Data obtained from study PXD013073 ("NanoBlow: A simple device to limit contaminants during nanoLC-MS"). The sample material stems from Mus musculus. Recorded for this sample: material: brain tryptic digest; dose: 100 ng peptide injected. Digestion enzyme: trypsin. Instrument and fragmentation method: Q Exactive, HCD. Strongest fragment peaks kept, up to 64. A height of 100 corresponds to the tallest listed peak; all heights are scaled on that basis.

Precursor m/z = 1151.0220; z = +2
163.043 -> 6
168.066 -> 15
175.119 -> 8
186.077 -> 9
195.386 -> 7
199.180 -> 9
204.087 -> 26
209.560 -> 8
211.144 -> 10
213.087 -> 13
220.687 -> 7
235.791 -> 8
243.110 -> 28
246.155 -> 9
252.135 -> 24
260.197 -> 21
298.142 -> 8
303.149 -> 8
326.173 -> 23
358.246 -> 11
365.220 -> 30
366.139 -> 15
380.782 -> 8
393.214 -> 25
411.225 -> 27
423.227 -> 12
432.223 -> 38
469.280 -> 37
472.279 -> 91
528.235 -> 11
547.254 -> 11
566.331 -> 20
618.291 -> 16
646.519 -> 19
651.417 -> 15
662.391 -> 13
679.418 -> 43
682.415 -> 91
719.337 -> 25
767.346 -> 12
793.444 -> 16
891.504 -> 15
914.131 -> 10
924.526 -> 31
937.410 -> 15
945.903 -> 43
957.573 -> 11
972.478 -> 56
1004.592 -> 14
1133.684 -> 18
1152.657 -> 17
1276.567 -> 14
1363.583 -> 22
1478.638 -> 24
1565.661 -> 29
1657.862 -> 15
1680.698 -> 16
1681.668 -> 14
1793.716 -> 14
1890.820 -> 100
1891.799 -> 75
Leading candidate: EPALPLDSDSGSC(+57.02)PGVTAN(+0.98)GEAR
Reliability: confident, 99%
Alternatives: n/a
PTMs: carbamidomethylation on C13 and deamidation on N19
Formula: C93H149N27O39S
Error: +2.9 ppm
Share of listed intensity explained: 38%
Cleavages seen: 14 of 22
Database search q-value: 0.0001
Observed mass: 2300.029 Da
Residues the ladder does not order: E1-A3, P5-L6, G11-C13, P14-V16, G20-E21
Interpreted peaks: y19 (1890.820); y10 (972.478); y19 2+ (945.903); y4 (432.223); y16 (1565.661); b4 (411.225); b4-H2O (393.214); y7 (719.337); y15 (1478.638); PLD internal (326.173); y14 (1363.583); y17 (1680.698); y6 (618.291); y19-NH3 2+ (937.410); y13 (1276.567); PLDSD internal (528.235); y5 (547.254); y2 (246.155); b3 (298.142); y1 (175.119)